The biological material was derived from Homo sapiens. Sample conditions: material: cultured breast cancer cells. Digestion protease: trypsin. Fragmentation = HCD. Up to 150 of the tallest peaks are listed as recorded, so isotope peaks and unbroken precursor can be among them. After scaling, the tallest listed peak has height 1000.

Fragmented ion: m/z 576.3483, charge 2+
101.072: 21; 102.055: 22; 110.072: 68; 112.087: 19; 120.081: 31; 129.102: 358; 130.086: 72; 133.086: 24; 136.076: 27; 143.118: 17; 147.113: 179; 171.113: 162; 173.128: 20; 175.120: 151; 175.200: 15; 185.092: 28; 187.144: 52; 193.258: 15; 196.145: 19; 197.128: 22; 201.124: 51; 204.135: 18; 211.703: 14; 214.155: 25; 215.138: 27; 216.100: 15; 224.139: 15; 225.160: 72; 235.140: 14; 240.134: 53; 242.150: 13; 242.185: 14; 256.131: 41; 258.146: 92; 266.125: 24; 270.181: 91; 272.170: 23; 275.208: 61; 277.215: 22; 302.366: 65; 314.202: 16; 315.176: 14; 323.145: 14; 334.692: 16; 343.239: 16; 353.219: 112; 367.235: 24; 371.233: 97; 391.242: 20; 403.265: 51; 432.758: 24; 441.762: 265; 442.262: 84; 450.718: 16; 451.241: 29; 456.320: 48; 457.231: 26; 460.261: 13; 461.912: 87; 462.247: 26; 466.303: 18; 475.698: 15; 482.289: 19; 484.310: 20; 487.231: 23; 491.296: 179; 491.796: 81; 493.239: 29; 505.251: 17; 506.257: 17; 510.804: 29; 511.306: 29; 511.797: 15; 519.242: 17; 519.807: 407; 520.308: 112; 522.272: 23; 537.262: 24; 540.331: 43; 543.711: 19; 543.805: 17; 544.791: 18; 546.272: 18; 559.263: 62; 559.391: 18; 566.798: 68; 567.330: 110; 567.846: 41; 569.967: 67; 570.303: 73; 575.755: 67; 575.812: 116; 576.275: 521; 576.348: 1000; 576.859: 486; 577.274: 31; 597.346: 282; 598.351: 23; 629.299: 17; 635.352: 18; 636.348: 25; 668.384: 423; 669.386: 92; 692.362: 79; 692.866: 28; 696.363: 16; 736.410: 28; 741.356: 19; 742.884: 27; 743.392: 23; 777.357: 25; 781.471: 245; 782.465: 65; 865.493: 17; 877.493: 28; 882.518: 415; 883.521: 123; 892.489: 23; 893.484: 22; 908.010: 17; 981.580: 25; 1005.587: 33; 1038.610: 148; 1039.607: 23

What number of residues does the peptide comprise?
11 amino acid residues.

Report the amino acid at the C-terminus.
Lysine (K).

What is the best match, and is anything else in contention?
IGVTLAGHQKK (99%)

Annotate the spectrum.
{"101.072": "imm. Q", "110.072": "imm. H", "129.102": "y1-H2O", "130.086": "y1-NH3", "143.118": "a2", "147.113": "y1", "171.113": "b2", "173.128": "internal-VT-CO", "187.144": "internal-TL-CO", "197.128": "internal-TL-H2O", "201.124": "internal-VT", "215.138": "internal-TL", "240.134": "internal-GVT-H2O", "242.150": "internal-LAG", "242.185": "a3", "258.146": "internal-GVT", "266.125": "internal-HQ", "270.181": "b3", "275.208": "y2", "323.145": "internal-GHQ", "334.692": "y6++", "353.219": "b4-H2O", "371.233": "b4", "391.242": "y7++", "403.265": "y3", "432.758": "y8-H2O++", "441.762": "y8++", "442.262": "y8++ isotope", "451.241": "internal-GHQK", "456.320": "a5", "466.303": "b5-H2O", "482.289": "y9-H2O++", "484.310": "b5", "491.296": "y9++", "491.796": "y9++ isotope", "510.804": "y10-H2O++", "511.306": "y10-H2O++ isotope", "519.807": "y10++", "520.308": "y10++ isotope", "540.331": "y4", "576.348": "parent++", "597.346": "y5", "598.351": "y5 isotope", "668.384": "y6", "669.386": "y6 isotope", "781.471": "y7", "865.493": "y8-NH3", "877.493": "b9", "882.518": "y8", "883.521": "y8 isotope", "981.580": "y9", "1005.587": "b10", "1038.610": "y10", "1039.607": "y10 isotope"}

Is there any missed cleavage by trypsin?
1 left uncut: after K10.